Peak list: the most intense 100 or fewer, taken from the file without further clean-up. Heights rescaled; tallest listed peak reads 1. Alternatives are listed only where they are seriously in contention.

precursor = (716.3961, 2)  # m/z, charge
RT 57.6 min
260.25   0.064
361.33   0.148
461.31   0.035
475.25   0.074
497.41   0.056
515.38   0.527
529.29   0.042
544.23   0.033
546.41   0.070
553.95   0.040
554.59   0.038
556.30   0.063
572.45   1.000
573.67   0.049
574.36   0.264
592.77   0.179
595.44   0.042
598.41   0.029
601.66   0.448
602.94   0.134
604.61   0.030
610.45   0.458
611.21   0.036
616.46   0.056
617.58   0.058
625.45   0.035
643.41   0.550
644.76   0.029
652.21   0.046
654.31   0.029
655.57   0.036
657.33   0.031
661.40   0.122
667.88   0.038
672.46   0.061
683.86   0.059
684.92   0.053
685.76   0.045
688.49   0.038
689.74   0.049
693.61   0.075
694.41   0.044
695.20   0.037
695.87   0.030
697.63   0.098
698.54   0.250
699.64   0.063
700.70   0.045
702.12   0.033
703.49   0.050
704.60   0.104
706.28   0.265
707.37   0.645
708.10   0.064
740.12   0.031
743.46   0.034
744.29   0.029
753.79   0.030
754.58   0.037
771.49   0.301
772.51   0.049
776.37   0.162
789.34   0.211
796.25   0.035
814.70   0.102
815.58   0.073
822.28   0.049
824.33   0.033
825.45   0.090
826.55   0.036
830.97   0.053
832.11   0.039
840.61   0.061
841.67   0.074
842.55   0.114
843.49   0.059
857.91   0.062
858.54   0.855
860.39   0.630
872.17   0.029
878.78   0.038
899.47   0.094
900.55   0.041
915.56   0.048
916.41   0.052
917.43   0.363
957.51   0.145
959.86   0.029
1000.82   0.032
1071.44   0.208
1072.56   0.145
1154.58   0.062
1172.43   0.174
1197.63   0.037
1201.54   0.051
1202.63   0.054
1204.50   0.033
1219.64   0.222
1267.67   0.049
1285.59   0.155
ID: LVFDVSQAGPGTLK - 0.99
Mods: none
Elemental formula: C65H106N16O20
Error: +0.5 ppm
Bond coverage: 10 of 13
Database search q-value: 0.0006
Neutral mass: 1430.778 Da
Labelled peaks: 260.25 is y2, 361.33 is y3, 475.25 is b4, 497.41 is y5-H2O, 515.38 is y5, 546.41 is a5, 556.30 is b5-H2O, 572.45 is y6, 574.36 is b5, 610.45 is y12++, 625.45 is y7-H2O, 643.41 is y7, 661.40 is b6, 707.37 is p-H2O++, 771.49 is y8, 789.34 is b7, 842.55 is b8-H2O, 858.54 is y9, 860.39 is b8, 899.47 is b9-H2O, 917.43 is b9, 957.51 is y10, 1071.44 is b11, 1154.58 is b12-H2O, 1172.43 is b12, 1201.54 is y12-H2O, 1202.63 is y12-NH3, 1219.64 is y12, 1267.67 is b13-H2O, 1285.59 is b13

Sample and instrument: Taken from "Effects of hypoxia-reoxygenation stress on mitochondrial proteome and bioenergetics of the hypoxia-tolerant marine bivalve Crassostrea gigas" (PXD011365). This one is from Magallana gigas. Sample details: material: gill mitochondria. The sample was digested using trypsin. Peptides were fragmented with CID. The fragment scans are low resolution (about ±0.5 m/z).